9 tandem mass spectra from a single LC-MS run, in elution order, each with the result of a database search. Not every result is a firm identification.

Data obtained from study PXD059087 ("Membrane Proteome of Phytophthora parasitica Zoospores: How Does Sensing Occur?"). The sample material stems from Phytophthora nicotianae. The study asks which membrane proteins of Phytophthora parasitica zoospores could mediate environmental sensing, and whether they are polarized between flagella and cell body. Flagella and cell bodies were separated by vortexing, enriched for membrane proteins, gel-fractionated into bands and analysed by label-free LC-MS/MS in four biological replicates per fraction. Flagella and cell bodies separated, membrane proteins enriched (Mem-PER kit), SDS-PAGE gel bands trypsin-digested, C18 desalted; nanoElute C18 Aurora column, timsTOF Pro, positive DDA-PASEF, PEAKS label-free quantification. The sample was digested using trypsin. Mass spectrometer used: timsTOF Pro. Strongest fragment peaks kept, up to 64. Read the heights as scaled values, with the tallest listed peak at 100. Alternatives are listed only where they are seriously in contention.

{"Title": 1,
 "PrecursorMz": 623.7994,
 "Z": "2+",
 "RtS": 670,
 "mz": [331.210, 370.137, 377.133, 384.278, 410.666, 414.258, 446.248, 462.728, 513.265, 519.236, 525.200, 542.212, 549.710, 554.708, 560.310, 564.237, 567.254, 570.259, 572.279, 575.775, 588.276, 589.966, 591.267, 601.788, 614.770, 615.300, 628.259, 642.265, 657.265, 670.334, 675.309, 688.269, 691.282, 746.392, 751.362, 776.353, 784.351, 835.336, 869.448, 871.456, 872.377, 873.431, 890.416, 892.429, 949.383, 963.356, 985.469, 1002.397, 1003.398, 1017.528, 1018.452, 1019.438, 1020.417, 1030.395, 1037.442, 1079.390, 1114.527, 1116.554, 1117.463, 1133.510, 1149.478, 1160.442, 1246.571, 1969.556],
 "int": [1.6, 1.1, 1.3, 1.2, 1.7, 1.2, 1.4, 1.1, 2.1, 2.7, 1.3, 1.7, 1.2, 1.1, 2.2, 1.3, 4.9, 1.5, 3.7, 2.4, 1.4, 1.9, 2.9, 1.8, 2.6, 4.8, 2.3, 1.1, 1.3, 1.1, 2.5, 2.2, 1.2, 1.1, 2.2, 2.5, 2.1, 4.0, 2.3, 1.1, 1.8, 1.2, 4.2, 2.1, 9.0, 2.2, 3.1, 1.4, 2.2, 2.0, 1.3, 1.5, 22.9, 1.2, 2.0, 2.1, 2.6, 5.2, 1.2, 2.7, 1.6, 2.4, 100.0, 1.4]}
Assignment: ILANC[+57.0215]DNN[+0.9840]GVR, probability 0.85; else ILANC[+57.0215]DN[+0.9840]NGVR, probability 0.10
Elemental formula: C49H83N17O19S | Monoisotopic mass: 1245.5772 Da | Precursor neutral mass: 1245.584 Da | Residues whose order the peaks leave open: D6-N8, G9-R11
Labelled peaks, taking the likeliest candidate: 331.210 [y3]; 567.254 [y10^2+]; 572.279 [b5]; 675.309 [y6]; 835.336 [y7]; 949.383 [y8]; 1002.397 [y9-H2O]; 1003.398 [y9-NH3]; 1020.417 [y9]; 1133.510 [y10]

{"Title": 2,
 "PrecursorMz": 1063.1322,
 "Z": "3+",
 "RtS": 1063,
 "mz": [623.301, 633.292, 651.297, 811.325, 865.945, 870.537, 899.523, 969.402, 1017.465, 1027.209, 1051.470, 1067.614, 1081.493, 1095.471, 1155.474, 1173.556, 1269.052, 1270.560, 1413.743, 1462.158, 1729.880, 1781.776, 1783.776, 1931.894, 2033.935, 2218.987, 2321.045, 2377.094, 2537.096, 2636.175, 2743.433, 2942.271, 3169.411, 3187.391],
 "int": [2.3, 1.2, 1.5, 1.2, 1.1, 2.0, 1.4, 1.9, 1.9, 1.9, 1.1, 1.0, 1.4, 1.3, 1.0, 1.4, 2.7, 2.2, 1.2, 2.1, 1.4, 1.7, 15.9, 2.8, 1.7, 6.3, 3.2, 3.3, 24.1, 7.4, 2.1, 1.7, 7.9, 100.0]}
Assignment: TYTDAVC[+57.0215]GTGETPTTVTASQGTN[+0.9840]HAC[+57.0215]AADTK, probability 0.40; else TYTDAVC[+57.0215]GTGETPTTVTASQ[+0.9840]GTNHAC[+57.0215]AADTK, probability 0.35; else none of these, probability 0.25
Precursor neutral mass: 3186.375 Da
Labelled peaks, taking the likeliest candidate: 633.292 [b6-H2O]; 651.297 [b6]; 811.325 [b7]; 969.402 [b9]; 1081.493 [y21^2+]; 1155.474 [b11]; 1269.052 [y25^2+]; 1462.158 [y29^2+]; 1931.894 [y19]; 2218.987 [y22]; 2377.094 [y24]; 2537.096 [y25]; 2636.175 [y26]; 3187.391 [parent]

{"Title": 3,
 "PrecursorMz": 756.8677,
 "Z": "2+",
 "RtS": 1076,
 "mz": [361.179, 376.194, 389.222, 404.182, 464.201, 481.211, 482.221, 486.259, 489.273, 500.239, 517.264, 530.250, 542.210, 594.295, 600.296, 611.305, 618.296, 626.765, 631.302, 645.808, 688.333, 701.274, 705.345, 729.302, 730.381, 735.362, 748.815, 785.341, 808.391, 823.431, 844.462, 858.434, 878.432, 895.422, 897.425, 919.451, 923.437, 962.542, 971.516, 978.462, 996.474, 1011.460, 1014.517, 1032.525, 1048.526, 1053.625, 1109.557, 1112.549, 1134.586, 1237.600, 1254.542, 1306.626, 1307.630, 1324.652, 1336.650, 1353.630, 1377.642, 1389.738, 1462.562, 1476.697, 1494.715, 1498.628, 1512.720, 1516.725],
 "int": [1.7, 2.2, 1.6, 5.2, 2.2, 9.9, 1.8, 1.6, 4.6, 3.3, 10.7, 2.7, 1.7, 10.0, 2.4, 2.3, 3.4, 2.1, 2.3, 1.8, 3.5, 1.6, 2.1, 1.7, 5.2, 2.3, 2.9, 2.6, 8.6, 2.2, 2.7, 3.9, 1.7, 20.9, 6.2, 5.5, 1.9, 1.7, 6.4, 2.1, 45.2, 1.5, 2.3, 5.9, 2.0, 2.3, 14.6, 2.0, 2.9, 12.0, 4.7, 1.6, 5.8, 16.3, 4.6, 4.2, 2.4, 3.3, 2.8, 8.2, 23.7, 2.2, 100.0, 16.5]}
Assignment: TSSQITSDVIGNM[+31.9898]K, probability 0.85; else none of these, probability 0.15
Elemental formula: C60H105N17O26S | Monoisotopic mass: 1511.7137 Da | Precursor neutral mass: 1511.721 Da | Residues whose order the peaks leave open: T1-S2, S3-Q4, D8-V9, G11-K14
Labelled peaks: 404.182 [b4]; 481.211 [y4]; 489.273 [a5]; 500.239 [b5-NH3]; 517.264 [b5]; 594.295 [y5]; 600.296 [b6-H2O]; 705.345 [b7]; 808.391 [y7]; 895.422 [y8]; 919.451 [b9]; 978.462 [y9-H2O]; 996.474 [y9]; 1014.517 [b10-H2O]; 1032.525 [b10]; 1109.557 [y10]; 1306.626 [y12-H2O]; 1307.630 [y12-NH3]; 1324.652 [y12]; 1512.720 [parent]

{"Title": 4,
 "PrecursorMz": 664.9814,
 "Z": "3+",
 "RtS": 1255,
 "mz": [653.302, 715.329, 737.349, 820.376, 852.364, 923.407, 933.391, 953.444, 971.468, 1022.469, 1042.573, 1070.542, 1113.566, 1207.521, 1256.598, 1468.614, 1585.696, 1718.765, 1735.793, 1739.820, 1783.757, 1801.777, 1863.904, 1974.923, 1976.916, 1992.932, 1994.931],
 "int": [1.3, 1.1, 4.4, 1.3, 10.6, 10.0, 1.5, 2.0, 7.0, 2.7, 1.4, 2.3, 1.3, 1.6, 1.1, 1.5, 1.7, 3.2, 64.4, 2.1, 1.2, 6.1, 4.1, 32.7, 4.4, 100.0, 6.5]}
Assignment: EKPGLSC[+71.0371]ANVADDFYHR, probability 0.35; else none of these, probability 0.65
Precursor neutral mass: 1991.922 Da
Labelled peaks: 737.349 [y5]; 852.364 [y6]; 923.407 [y7]; 953.444 [b9-H2O]; 971.468 [b9]; 1022.469 [y8]; 1070.542 [b10]; 1256.598 [b12]; 1468.614 [y12]; 1718.765 [y15-NH3]; 1735.793 [y15]; 1801.777 [b16-NH3]; 1863.904 [y16]; 1992.932 [parent]

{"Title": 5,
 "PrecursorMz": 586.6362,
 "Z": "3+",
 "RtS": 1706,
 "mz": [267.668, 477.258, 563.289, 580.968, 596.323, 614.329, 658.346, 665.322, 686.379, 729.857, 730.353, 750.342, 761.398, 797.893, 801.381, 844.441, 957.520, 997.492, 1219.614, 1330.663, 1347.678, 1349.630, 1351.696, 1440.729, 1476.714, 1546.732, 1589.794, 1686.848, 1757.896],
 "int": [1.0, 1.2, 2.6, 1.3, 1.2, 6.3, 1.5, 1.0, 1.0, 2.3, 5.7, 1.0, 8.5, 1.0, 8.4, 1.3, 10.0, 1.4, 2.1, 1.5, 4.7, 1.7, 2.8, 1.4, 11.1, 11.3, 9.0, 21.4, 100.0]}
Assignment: APLEQFDPVFHTTQK, probability 0.99
Elemental formula: C81H120N20O24 | Monoisotopic mass: 1756.8784 Da | Precursor neutral mass: 1756.887 Da | Residues whose order the peaks leave open: F6-D7, P8-V9, H11-K15
Labelled peaks: 580.968 [parent-NH3^3+]; 596.323 [y5-H2O]; 614.329 [y5]; 729.857 [y12-H2O^2+]; 730.353 [y12-NH3^2+]; 761.398 [y6]; 797.893 [b14-NH3^2+]; 801.381 [b7]; 957.520 [y8]; 997.492 [b9]; 1219.614 [y10]; 1330.663 [y11-NH3]; 1347.678 [y11]; 1476.714 [y12]; 1589.794 [y13]; 1686.848 [y14]; 1757.896 [parent]

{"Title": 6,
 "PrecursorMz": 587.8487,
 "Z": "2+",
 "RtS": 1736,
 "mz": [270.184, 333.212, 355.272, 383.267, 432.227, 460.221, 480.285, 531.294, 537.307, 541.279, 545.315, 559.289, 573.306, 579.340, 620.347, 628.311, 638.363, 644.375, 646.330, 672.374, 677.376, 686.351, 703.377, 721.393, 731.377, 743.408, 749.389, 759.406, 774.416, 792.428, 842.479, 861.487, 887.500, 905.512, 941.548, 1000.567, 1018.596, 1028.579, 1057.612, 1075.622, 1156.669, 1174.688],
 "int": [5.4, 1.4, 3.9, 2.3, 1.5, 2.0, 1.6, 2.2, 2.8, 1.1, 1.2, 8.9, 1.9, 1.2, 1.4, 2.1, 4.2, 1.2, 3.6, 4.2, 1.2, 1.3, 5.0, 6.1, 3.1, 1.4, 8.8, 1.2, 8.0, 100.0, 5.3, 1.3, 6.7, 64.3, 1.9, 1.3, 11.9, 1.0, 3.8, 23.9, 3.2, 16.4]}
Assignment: VGLIAT[-18.0106]TGFVSK, probability 0.75; else VGLIATT[-18.0106]GFVSK, probability 0.15
Precursor neutral mass: 1173.683 Da
Labelled peaks, taking the likeliest candidate: 270.184 [b3]; 333.212 [y3]; 355.272 [a4]; 383.267 [b4]; 480.285 [y4]; 537.307 [y5]; 579.340 [parent-NH3^2+]; 620.347 [y6-H2O]; 638.363 [y6]; 703.377 [y7-H2O]; 721.393 [y7]; 774.416 [y8-H2O]; 792.428 [y8]; 842.479 [b9]; 887.500 [y9-H2O]; 905.512 [y9]; 941.548 [b10]; 1018.596 [y10]; 1028.579 [b11]; 1057.612 [y11-H2O]; 1075.622 [y11]; 1174.688 [parent]

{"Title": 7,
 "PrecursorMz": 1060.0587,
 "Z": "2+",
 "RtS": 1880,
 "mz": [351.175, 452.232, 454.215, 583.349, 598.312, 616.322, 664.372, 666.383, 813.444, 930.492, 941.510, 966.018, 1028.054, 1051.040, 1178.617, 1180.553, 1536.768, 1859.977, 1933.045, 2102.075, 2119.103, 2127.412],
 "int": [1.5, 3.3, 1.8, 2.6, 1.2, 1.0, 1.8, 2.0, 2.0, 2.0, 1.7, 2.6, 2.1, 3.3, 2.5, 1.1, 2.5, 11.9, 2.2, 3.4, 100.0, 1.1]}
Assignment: TSAPLLTEQGSGAEILVTGM[+15.9949]K, probability 0.90
Elemental formula: C90H155N23O33S | Monoisotopic mass: 2118.0878 Da | Organism: Phytophthora nicotianae | Precursor neutral mass: 2118.103 Da | Residues whose order the peaks leave open: T1-S2, P4-L6, T7-E8, G10-I15, L16-T18, G19-K21
Labelled peaks: 351.175 [y3]; 583.349 [b6]; 664.372 [y6]; 666.383 [b7-H2O]; 813.444 [b8]; 930.492 [y18^2+]; 941.510 [b9]; 966.018 [y19^2+]; 1028.054 [parent-CH4SO^2+]; 1051.040 [parent-H2O^2+]; 1178.617 [y12]; 1536.768 [y15]; 1859.977 [y18]; 2119.103 [parent]

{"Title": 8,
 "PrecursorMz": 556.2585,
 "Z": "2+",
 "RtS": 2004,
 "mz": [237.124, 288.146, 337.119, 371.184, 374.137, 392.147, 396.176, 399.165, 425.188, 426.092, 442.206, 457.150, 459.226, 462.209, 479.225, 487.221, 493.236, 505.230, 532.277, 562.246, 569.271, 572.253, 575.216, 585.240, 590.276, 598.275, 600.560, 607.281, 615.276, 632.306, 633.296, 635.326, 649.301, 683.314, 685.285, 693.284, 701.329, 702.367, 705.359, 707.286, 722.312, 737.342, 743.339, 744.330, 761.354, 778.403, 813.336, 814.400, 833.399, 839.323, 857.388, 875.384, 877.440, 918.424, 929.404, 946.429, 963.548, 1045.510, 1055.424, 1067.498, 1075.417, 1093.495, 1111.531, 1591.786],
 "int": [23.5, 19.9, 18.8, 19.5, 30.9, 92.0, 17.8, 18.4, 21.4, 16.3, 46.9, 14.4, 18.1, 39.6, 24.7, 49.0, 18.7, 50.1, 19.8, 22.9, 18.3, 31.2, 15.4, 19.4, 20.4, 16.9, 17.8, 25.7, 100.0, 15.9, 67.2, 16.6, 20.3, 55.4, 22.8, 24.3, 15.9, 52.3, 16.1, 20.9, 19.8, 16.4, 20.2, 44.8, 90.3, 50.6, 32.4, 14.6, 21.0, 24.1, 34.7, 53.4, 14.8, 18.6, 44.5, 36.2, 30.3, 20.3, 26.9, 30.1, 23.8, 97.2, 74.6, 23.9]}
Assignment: EDFLQQNAF, probability 0.99
Elemental formula: C50H70N12O17 | Monoisotopic mass: 1110.4982 Da | Organism: Phytophthora nicotianae | Precursor neutral mass: 1110.502 Da | Residues whose order the peaks leave open: E1-F3
Labelled peaks: 237.124 [y2]; 374.137 [b3-H2O]; 392.147 [b3]; 442.206 [internal QQNA]; 479.225 [y4]; 487.221 [b4-H2O]; 505.230 [b4]; 607.281 [y5]; 615.276 [b5-H2O]; 633.296 [b5]; 743.339 [b6-H2O]; 744.330 [b6-NH3]; 761.354 [b6]; 857.388 [b7-H2O]; 875.384 [b7]; 929.404 [b8-NH3]; 946.429 [b8]

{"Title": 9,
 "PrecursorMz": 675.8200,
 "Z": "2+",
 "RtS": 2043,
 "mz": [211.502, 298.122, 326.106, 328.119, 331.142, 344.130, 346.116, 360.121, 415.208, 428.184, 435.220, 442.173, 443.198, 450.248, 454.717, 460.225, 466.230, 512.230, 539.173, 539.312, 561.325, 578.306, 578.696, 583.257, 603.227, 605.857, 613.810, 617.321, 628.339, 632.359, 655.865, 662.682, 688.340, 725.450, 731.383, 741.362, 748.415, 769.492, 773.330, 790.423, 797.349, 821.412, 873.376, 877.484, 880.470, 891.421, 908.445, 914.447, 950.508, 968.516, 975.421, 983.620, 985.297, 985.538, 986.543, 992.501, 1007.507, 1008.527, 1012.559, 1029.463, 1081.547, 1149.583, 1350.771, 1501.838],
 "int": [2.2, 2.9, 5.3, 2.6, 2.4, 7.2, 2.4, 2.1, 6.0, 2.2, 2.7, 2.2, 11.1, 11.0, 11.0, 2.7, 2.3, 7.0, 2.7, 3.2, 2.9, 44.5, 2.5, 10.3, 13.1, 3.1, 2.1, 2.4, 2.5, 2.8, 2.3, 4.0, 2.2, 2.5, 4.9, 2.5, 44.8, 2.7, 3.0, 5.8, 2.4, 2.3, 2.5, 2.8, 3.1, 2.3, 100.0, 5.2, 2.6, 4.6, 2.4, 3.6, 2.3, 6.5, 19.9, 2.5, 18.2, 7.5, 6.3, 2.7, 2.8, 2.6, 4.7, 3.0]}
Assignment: C[+39.9949]TVVC[+57.0215]AVQQFR, probability 0.70; else none of these, probability 0.30
Precursor neutral mass: 1349.625 Da
Labelled peaks: 331.142 [internal VC[+57.0215]A]; 344.130 [b3]; 443.198 [b4]; 450.248 [y3]; 454.717 [y7^2+]; 460.225 [internal TVVC[+57.0215]]; 578.306 [y4]; 603.227 [b5]; 731.383 [y6-NH3]; 748.415 [y6]; 773.330 [b7]; 891.421 [y7-NH3]; 908.445 [y7]; 1007.507 [y8]; 1029.463 [b9]